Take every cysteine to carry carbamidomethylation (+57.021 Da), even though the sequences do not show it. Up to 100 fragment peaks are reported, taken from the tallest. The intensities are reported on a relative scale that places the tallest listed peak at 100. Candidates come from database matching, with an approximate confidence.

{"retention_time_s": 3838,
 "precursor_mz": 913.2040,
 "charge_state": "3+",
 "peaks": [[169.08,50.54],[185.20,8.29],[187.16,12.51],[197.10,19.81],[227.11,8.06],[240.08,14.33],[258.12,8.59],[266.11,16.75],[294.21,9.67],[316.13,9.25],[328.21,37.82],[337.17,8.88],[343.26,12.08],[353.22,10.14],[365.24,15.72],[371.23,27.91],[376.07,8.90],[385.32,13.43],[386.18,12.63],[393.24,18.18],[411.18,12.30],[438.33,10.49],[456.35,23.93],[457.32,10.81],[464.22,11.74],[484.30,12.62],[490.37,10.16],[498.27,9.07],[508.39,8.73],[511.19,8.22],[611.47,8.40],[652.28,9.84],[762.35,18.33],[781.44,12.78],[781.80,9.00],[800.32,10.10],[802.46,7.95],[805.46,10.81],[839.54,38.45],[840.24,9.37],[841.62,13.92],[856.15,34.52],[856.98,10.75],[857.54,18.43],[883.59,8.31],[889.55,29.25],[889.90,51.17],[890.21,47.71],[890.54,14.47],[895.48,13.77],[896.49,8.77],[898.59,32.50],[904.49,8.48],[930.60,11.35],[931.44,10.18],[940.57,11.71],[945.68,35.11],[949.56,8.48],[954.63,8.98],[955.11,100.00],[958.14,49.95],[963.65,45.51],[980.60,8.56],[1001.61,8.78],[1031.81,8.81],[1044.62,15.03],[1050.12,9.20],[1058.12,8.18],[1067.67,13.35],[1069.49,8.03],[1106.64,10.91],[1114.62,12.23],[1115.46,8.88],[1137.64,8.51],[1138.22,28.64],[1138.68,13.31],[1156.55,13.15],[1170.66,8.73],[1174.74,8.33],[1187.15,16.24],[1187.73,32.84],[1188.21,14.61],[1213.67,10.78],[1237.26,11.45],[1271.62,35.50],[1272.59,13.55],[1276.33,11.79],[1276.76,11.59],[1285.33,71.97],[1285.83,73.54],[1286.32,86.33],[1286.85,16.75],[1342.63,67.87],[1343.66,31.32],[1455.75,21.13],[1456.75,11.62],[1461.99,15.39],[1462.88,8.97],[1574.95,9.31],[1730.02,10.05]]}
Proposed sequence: APPVVDSLVALTIADHALISGQIKPVL (confidence 99%)
PTMs: none
Chemical formula: C126H213N31O36
Calculated monoisotopic mass: 2736.5790 Da
Error: +4.1 ppm
Cleavages seen: 15 of 26
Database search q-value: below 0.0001
Neutral mass: 2736.590 Da
Order taken from the database: D6-V9, L11-T12, A14-H16, S20-I23, P25-L27
Marked peaks: 169.08 -> b2+; 266.11 -> b3+; 328.21 -> y3+; 365.24 -> b4+; 438.33 -> y4-H2O+; 456.35 -> y4+; 464.22 -> b5+; 800.32 -> b16++; 841.62 -> y8+; 883.59 -> b18-H2O++ or y26-H2O+++; 889.90 -> y26+++; 895.48 -> y17++; 930.60 -> y18++; 949.56 -> b10+; 954.63 -> y9+; 1044.62 -> b11-H2O+; 1067.67 -> y10+; 1137.64 -> y22++; 1138.68 -> y11+; 1187.15 -> y23++; 1276.76 -> b13+; 1285.33 -> y25++; 1461.99 -> y14+; 1574.95 -> y15+

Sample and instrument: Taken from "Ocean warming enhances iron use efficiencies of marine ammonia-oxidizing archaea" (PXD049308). The sample analysed here came from Nitrosopumilus maritimus SCM1. Conditions of this sample: strain: SCM1; material: whole cells; medium: trace metal clean medium with 1 mM ammonia. The protein sample was treated with trypsin for digestion. The mass spectrometer was Orbitrap Fusion. Low-resolution MS/MS; allow 0.5 m/z on fragment masses.